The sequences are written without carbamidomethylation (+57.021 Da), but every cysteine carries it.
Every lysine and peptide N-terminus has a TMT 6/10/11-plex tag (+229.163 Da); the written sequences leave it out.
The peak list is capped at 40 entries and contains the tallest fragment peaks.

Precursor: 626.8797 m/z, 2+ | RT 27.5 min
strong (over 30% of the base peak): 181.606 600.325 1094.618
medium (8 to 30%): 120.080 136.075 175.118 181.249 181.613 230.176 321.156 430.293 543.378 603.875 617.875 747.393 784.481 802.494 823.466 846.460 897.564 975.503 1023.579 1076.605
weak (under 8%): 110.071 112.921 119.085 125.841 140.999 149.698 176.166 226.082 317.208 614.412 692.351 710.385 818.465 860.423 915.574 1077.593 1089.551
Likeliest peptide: SLIASTLYR
Match confidence: 99%
Theoretical neutral mass: 1251.7390 Da
Precursor error: +4.7 ppm
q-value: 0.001
Organism: Escherichia coli
Measured neutral mass: 1251.745 Da
Fragment ions: 136.075: immonium Y, 175.118: y1, 321.156: y2-NH3, 430.293: b2, 617.875: parent-H2O^2, 823.466: y7, 784.481: b6-H2O, 897.564: b7-H2O, 802.494: b6, 543.378: b3, 317.208: b1, 710.385: y6, 614.412: b4, 915.574: b7

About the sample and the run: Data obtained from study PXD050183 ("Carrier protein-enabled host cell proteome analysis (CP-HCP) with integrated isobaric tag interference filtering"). This one is from Escherichia coli. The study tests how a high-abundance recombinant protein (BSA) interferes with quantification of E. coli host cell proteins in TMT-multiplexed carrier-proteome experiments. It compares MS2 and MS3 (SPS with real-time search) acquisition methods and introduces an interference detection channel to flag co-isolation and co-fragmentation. The sample: strain: DH5-alpha; material: cell lysate digest; medium: LB broth. The peptides result from digestion with trypsin. The measurements used Orbitrap Fusion as the mass spectrometer and HCD for fragmentation.